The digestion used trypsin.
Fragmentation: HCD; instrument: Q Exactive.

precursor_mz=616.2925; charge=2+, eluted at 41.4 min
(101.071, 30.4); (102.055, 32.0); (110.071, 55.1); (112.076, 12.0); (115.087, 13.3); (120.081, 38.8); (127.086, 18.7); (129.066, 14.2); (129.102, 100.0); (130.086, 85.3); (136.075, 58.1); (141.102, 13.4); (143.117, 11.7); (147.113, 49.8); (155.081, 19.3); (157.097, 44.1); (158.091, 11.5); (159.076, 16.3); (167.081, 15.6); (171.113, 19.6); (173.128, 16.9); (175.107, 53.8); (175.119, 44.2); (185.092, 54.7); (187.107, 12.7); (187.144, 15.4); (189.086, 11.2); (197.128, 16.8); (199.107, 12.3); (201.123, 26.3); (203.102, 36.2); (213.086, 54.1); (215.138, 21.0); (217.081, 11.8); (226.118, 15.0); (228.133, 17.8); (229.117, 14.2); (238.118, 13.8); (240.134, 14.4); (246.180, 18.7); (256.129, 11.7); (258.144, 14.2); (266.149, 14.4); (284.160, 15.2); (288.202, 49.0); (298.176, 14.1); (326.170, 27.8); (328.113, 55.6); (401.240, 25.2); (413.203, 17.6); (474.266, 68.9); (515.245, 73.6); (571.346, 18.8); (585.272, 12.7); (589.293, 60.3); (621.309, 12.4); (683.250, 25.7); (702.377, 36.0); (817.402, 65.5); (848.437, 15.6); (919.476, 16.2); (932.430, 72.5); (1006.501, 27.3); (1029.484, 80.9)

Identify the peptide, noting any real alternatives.
TTPDDIN(+0.98)GELR
Chance of being right: 0.99

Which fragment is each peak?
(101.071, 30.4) ?; (102.055, 32.0) imm E; (110.071, 55.1) ?; (112.076, 12.0) ?; (115.087, 13.3) ?; (120.081, 38.8) ?; (127.086, 18.7) ?; (129.066, 14.2) ?; (129.102, 100.0) ?; (130.086, 85.3) ?; (136.075, 58.1) ?; (141.102, 13.4) ?; (143.117, 11.7) ?; (147.113, 49.8) ?; (155.081, 19.3) ?; (157.097, 44.1) ?; (158.091, 11.5) y1-NH3; (159.076, 16.3) ?; (167.081, 15.6) ?; (171.113, 19.6) ?; (173.128, 16.9) ?; (175.107, 53.8) a2; (175.119, 44.2) y1; (185.092, 54.7) b2-H2O; (187.107, 12.7) ?; (187.144, 15.4) ?; (189.086, 11.2) ?; (197.128, 16.8) ?; (199.107, 12.3) ?; (201.123, 26.3) ?; (203.102, 36.2) b2; (213.086, 54.1) ?; (215.138, 21.0) ?; (217.081, 11.8) ?; (226.118, 15.0) ?; (228.133, 17.8) ?; (229.117, 14.2) ?; (238.118, 13.8) ?; (240.134, 14.4) ?; (246.180, 18.7) ?; (256.129, 11.7) ?; (258.144, 14.2) ?; (266.149, 14.4) ?; (284.160, 15.2) ?; (288.202, 49.0) y2; (298.176, 14.1) ?; (326.170, 27.8) ?; (328.113, 55.6) PDD internal; (401.240, 25.2) ?; (413.203, 17.6) ?; (474.266, 68.9) y4; (515.245, 73.6) y9++; (571.346, 18.8) ?; (585.272, 12.7) ?; (589.293, 60.3) y5; (621.309, 12.4) ?; (683.250, 25.7) ?; (702.377, 36.0) y6; (817.402, 65.5) y7; (848.437, 15.6) ?; (919.476, 16.2) ?; (932.430, 72.5) y8; (1006.501, 27.3) ?; (1029.484, 80.9) y9